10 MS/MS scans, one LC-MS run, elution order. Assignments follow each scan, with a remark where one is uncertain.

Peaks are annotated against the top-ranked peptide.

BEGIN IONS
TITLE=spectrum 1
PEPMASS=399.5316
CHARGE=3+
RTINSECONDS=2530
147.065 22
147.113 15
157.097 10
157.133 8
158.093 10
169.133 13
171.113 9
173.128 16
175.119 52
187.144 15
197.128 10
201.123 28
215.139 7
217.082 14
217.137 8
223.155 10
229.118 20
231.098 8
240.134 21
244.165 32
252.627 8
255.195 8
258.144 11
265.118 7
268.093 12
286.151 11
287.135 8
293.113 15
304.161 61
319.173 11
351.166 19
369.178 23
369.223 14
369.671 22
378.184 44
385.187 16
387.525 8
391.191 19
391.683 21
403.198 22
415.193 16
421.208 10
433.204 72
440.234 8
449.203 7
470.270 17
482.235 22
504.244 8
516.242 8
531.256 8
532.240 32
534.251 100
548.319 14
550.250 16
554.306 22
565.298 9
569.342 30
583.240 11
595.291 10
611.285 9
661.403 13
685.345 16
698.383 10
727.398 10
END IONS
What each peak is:
  175.119 y1
  304.161 y2
  433.204 y3
  534.251 y4
  258.144 b2
  421.208 b3
  550.250 b4
  158.093 y1-NH3
  286.151 y2-H2O
  287.135 y2-NH3
  415.193 y3-H2O
  516.242 y4-H2O
  240.134 b2-H2O
  403.198 b3-H2O
  532.240 b4-H2O
Putative peptide: EKYEITEQ[+0.9840]R [firm, 99%]
Cleavages seen: 7 of 8

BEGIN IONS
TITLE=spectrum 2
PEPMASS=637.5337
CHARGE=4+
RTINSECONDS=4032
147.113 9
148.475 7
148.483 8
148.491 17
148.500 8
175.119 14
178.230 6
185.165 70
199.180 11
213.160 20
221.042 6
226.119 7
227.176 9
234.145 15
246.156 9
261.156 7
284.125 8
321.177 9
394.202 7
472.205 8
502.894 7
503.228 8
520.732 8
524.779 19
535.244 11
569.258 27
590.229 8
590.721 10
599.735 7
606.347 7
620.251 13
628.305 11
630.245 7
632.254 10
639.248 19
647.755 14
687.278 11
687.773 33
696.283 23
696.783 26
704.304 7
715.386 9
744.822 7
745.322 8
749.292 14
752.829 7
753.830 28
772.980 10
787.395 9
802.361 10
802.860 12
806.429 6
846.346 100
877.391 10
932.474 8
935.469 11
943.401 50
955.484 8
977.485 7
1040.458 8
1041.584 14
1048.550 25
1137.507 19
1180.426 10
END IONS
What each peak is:
  147.113 y1
  261.156 y2
  620.251 y5
  749.292 y6
  846.346 y7
  943.401 y8
  472.205 y8++
  1040.458 y9
  520.732 y9++
  1137.507 y10
  569.258 y10++
  213.160 b2
  753.830 b12++
  502.894 b12+++
  802.361 b13++
  535.244 b13+++
  744.822 b12-H2O++
  745.322 b12-NH3++
  185.165 a2
  503.228 b12+++ iso1
  802.860 b13++ iso1
Putative peptide: VIQWC[+45.9877]THHKDDPPPPEDDENK via the M+1 peak [good, 90%]
Cleavages seen: 9 of 20

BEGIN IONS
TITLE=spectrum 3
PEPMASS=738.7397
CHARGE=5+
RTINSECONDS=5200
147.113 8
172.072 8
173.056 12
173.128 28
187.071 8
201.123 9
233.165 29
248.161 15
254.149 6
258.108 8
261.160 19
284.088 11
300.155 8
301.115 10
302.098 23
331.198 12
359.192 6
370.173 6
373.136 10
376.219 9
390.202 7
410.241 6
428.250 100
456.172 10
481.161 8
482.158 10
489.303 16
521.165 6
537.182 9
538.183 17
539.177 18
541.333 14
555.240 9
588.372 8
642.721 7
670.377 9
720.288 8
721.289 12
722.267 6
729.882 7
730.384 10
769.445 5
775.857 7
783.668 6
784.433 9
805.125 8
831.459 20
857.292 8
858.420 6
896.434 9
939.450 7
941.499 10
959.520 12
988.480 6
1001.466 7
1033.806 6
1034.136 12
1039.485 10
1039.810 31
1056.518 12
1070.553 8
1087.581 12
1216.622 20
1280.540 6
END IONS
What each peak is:
  147.113 y1
  331.198 y3
  428.250 y4
  541.333 y5
  670.377 y6
  769.445 y7
  941.499 y9
  1056.518 y10
  173.056 b2
  302.098 b3
  373.136 b4
  410.241 y4-H2O
  376.219 y7-H2O++
  1039.485 y10-NH3
  939.450 y17-NH3++
  284.088 b3-H2O
  456.172 b5-H2O
  555.240 b6-H2O
  258.108 internal-GEA
  301.115 internal-NGE
Putative peptide: N[+0.9840]GEATVNGEENGAHAINNHSKPM[+15.9949]EIDGDVEIPPSK via the M+2 peak [good, 90%]
Cleavages seen: 11 of 34

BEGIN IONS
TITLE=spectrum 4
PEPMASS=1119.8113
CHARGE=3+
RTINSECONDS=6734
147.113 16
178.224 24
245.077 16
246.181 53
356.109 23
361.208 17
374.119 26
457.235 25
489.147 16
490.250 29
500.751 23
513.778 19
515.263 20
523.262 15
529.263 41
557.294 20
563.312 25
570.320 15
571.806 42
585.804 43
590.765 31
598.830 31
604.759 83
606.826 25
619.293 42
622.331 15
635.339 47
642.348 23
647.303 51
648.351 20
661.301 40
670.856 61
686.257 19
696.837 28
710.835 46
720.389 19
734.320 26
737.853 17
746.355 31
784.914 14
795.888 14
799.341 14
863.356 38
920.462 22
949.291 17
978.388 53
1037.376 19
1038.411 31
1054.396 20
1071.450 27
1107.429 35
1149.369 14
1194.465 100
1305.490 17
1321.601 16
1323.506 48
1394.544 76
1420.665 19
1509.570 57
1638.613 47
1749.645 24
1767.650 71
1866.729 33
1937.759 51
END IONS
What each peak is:
  147.113 y1
  246.181 y2
  361.208 y3
  490.250 y4
  619.293 y5
  734.320 y6
  863.356 y7
  978.388 y8
  1107.429 y9
  1194.465 y10
  1323.506 y11
  1394.544 y12
  1509.570 y13
  1638.613 y14
  1767.650 y15
  1866.729 y16
  1937.759 y17
  686.257 b7
  799.341 b8
  1071.450 b11
  604.759 b12++
  1321.601 b13
  661.301 b13++
  1420.665 b14
  710.835 b14++
  746.355 b15++
  795.888 b16++
  1305.490 y11-H2O
  1749.645 y15-H2O
  245.077 internal-ED
  356.109 internal-EED-H2O
  374.119 internal-EED
  489.147 internal-EDED
Putative peptide: C[+47.9847]GSGPVHISGQHLVAVEEDAESEDEDEEDVK [fair, 80%]

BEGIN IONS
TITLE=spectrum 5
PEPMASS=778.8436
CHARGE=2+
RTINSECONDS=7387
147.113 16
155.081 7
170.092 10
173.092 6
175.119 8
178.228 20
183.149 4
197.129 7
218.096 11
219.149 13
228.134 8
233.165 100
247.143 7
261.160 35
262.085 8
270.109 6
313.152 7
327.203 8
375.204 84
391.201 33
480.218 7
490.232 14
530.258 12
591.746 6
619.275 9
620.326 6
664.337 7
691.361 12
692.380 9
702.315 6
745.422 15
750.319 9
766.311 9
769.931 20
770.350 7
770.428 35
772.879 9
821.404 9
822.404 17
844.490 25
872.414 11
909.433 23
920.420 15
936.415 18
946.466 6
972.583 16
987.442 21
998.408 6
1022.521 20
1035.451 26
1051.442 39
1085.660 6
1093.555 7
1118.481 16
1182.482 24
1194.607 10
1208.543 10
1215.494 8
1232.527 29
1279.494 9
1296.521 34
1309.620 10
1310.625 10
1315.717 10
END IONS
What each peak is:
  147.113 y1
  490.232 y4
  619.275 y5
  766.311 y6
  936.415 y8
  1051.442 y9
  591.746 y10++
  1296.521 y11
  261.160 b2
  375.204 b3
  1182.482 b10
  702.315 y6-CH4SO
  872.414 y8-CH4SO
  987.442 y9-CH4SO
  1118.481 y10-CH4SO
  1232.527 y11-CH4SO
  1279.494 y11-NH3
  233.165 a2
Putative peptide: FINMN[+0.9840]GLM[+15.9949]EDPMK [good, 85%]; or FINM[+15.9949]N[+0.9840]GLMEDPMK [speculative, 15%]
Same sequence; the site is what is uncertain.
Cleavages seen: 9 of 12

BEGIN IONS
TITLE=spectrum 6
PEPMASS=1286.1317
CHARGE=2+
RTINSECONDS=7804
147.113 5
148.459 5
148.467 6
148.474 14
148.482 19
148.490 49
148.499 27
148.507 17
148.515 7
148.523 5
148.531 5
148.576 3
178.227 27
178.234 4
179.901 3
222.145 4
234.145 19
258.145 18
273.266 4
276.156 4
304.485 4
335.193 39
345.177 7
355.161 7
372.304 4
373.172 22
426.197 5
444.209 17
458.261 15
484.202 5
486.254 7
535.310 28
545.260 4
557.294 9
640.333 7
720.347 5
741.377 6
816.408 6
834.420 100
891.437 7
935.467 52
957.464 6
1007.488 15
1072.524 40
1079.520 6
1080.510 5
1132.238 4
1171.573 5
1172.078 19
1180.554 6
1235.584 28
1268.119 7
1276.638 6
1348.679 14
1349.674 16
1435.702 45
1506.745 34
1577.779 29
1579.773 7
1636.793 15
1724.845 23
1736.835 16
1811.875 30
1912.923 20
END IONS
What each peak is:
  147.113 y1
  234.145 y2
  335.193 y3
  535.310 y5
  834.420 y8
  935.467 y9
  1072.524 y10
  1235.584 y11
  1348.679 y12
  1435.702 y13
  1506.745 y14
  1577.779 y15
  1724.845 y16
  1811.875 y17
  1912.923 y18
  1007.488 y19++
  1171.573 y23++
  373.172 b4
  486.254 b5
  557.294 b6
  1736.835 b17
  720.347 y7-NH3
  816.408 y8-H2O
  355.161 b4-H2O
  640.333 b7-H2O
  741.377 b8-H2O
  345.177 a4
  458.261 a5
  1276.638 precursor-H2O++
  258.145 internal-SGL
  1172.078 y23++ iso1
  1349.674 y12 iso1
Putative peptide: LDSGLATTSFAASLYHTPSDTVTSK via the M+1 peak [firm, 99%]
Cleavages seen: 19 of 24

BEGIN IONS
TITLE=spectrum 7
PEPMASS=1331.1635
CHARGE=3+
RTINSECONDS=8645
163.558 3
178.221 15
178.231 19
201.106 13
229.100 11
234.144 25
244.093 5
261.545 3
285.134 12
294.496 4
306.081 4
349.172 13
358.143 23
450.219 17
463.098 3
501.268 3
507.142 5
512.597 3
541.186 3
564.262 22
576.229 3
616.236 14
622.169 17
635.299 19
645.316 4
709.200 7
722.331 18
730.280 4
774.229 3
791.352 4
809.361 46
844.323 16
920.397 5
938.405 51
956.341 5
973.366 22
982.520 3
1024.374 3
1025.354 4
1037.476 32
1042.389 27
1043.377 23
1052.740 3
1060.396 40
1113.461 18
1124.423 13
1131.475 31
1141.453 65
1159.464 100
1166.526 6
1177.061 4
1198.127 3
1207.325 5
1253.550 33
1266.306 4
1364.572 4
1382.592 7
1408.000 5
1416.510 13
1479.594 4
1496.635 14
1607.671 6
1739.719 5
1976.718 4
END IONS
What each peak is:
  234.144 y2
  349.172 y3
  450.219 y4
  564.262 y5
  635.299 y6
  722.331 y7
  809.361 y8
  938.405 y9
  1037.476 y10
  1166.526 y11
  1253.550 y12
  1382.592 y13
  1496.635 y14
  1739.719 y16
  285.134 b2
  616.236 b5
  730.280 b6
  844.323 b7
  973.366 b8
  1060.396 b9
  1159.464 b10
  791.352 y8-H2O
  920.397 y9-H2O
  1364.572 y13-H2O
  1607.671 y15-NH3
  956.341 b8-NH3
  1042.389 b9-H2O
  1043.377 b9-NH3
  1141.453 b10-H2O
  1131.475 a10
  201.106 internal-PM-CO
  229.100 internal-PM
  244.093 internal-NE
  358.143 internal-PME
  507.142 internal-PMEC[+45.9877]
  622.169 internal-PMEC[+45.9877]D
  709.200 internal-PMEC[+45.9877]DS
Putative peptide: HFSEDNNESVPMEC[+45.9877]DSFC[+45.9877]SDQNESEVESSANTDSK via the M+2 peak [firm, 99%]
Cleavages seen: 21 of 34

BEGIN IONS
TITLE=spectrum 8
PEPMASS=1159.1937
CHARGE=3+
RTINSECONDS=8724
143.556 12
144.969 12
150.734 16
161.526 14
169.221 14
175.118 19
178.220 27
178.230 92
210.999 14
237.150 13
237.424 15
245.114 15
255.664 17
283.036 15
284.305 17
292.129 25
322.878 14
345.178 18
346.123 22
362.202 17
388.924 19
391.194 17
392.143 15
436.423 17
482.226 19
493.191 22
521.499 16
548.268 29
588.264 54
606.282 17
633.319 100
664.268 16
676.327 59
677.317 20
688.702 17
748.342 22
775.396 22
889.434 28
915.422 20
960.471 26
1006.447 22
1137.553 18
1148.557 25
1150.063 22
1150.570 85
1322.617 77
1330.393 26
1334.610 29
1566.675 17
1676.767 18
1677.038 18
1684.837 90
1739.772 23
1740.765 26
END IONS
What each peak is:
  362.202 y3
  548.268 y5
  676.327 y6
  775.396 y7
  889.434 y8
  960.471 y9
  1148.557 y11
  1322.617 y13
  1739.772 y18
  606.282 b5
  345.178 y3-NH3
  588.264 b5-H2O
  292.129 internal-GFS
  346.123 internal-TED
  392.143 internal-EDF
  493.191 internal-TEDF
  1740.765 y18 iso1
Putative peptide: ITEDFIATYQANYGFSSDGASSSTANVQDANTK via the M+2 peak [good, 90%]
Cleavages seen: 10 of 32

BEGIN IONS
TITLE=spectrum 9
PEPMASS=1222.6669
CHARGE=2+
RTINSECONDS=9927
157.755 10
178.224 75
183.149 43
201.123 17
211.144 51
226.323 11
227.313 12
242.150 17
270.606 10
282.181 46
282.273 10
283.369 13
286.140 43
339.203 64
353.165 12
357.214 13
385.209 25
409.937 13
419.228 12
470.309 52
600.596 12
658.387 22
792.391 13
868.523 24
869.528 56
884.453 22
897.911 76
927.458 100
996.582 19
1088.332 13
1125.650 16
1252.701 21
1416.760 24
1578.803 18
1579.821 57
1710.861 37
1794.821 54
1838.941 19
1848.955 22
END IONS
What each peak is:
  470.309 y4
  658.387 y6
  868.523 y8
  996.582 y9
  1252.701 y11
  282.181 b3
  869.528 y8 iso1
Putative peptide: ALPLPIQMYYQQQPISTPVVR via the M+2 peak [fair, 80%]; or ALPLPIQMYYQQ[+0.9840]QPISTPVVR via the M+1 peak [speculative, 5%]
The 1 Da shift has two readings: isotope or deamidation.

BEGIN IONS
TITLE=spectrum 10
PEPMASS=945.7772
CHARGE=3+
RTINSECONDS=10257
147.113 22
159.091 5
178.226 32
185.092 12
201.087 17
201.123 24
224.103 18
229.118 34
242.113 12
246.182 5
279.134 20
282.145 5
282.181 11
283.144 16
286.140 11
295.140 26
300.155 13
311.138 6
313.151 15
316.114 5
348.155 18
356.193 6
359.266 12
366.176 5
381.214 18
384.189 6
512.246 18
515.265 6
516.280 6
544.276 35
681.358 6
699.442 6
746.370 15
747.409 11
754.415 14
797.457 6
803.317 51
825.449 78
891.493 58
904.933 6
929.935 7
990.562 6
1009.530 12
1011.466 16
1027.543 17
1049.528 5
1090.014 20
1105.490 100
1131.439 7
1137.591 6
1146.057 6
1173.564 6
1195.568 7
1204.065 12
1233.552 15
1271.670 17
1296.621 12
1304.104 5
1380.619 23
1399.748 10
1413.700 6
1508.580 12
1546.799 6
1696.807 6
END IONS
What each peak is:
  147.113 y1
  681.358 y7
  891.493 y9
  990.562 y10
  1271.670 y13
  1546.799 y15
  929.935 y17++
  1011.466 y18++
  1146.057 y21++
  229.118 b2
  300.155 b3
  282.145 b3-H2O
  201.123 a2
  286.140 internal-DLG
  316.114 internal-AED
  516.280 internal-PLTFG
Putative peptide: VEAEDLGVYYC[+45.9877]FQGSHVPLTFGAGTK via the M+1 peak [good, 90%]
Cleavages seen: 11 of 25

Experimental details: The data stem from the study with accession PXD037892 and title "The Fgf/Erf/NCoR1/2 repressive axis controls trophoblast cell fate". organism=Mus musculus. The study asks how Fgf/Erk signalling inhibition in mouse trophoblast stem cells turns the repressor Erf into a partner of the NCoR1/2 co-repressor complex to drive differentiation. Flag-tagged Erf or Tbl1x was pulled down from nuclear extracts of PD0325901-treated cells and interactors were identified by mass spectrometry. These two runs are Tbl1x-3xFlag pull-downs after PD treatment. Anti-FLAG M2 co-immunoprecipitation from nuclear extracts of Tbl1x-3xFlag trophoblast stem cells; on-bead trypsin/LysC digestion; nano RSLC coupled to Orbitrap Fusion Lumos or Q Exactive HF. Recorded for this sample: strain: TSGFP trophoblast stem cell line; material: trophoblast stem cells; genotype: Tbl1x-3xFlag overexpression; treatment: PD0325901; dose: 3 µM; extract: anti-FLAG co-immunoprecipitation of nuclear extract, on-bead digest; method: Orbitrap Fusion Lumos. The enzyme used for digestion was trypsin. The data were collected using HCD fragmentation.